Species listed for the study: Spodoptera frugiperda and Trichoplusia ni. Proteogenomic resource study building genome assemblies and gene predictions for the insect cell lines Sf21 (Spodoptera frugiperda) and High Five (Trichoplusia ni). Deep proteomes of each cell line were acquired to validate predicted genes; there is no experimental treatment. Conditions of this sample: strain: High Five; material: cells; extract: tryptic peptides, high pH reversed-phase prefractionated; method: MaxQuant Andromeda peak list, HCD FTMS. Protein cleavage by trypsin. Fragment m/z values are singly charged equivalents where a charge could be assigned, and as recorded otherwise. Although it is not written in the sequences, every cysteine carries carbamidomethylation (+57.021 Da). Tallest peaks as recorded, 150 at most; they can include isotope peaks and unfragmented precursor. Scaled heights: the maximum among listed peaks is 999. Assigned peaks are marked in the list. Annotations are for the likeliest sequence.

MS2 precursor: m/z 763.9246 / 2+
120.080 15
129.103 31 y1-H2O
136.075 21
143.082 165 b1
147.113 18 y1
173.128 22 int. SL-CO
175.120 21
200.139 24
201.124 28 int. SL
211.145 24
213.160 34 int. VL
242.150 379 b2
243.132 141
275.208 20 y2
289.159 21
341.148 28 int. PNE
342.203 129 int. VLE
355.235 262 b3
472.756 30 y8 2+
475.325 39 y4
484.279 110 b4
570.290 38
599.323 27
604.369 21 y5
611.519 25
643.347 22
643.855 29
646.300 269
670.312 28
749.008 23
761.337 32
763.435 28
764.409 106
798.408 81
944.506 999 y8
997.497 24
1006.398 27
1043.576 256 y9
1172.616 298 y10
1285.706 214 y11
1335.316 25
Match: (carb)-VVLEVPNEESLKK, probability 0.80
Neutral mass: 1525.835 Da